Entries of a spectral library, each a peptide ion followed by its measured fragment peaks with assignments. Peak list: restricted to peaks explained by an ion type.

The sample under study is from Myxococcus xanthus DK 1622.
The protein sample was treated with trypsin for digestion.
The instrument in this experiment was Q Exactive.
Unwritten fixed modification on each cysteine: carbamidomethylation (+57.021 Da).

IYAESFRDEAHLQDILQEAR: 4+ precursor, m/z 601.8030
175.119 544 = y1; 246.156 519 = y2; 249.160 999 = a2;
277.155 223 = b2; 503.259 371 = y4; 616.340 444 = y5;
647.349 147 = y11++; 660.305 159 = b11++; 710.019 569 = y18+++;
729.426 434 = y6; 764.376 667 = y19+++; 838.395 149 = b14++;
844.455 677 = y7; 955.478 166 = y8-NH3; 972.511 923 = y8;
1085.597 541 = y9
How sure: almost certain, 99%